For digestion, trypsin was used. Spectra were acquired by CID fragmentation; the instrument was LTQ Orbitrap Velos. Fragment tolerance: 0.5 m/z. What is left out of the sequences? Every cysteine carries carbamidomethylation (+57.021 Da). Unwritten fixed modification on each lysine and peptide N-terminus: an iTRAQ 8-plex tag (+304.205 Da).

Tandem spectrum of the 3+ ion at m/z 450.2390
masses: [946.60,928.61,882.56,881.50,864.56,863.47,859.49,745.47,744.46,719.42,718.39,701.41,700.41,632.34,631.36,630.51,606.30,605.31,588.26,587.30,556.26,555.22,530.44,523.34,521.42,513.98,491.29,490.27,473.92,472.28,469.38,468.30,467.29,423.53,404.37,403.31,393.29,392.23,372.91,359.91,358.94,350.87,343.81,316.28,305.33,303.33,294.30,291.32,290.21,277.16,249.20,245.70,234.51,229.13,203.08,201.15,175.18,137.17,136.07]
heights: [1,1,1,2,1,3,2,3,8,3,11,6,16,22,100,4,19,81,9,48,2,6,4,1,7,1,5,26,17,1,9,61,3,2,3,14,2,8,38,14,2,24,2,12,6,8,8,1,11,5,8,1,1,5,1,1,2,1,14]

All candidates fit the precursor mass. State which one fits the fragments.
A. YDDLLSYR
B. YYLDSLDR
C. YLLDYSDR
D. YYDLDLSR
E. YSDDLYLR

B = YYLDSLDR.

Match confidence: confident
What each peak is: 136.07 is imm Y, 175.18 is y1+, 290.21 is y2+, 294.30 is y5-H2O++, 303.33 is y5++, 316.28 is b2++, 350.87 is y6-H2O++, 359.91 is y6++, 372.91 is b3++, 403.31 is y3+, 404.37 is y3+ M+1, 468.30 is b1+, 469.38 is b1+ M+1, 473.92 is b5++, 490.27 is y4+, 491.29 is y4+ M+1, 521.42 is b6-H2O++, 530.44 is b6++, 605.31 is y5+, 606.30 is y5+ M+1, 631.36 is b2+, 632.34 is b2+ M+1, 700.41 is y6-H2O+, 718.39 is y6+, 719.42 is y6+ M+1, 744.46 is b3+, 745.47 is b3+ M+1, 859.49 is b4+, 863.47 is y7-H2O+, 864.56 is y7-H2O+ M+1, 881.50 is y7+, 882.56 is y7+ M+1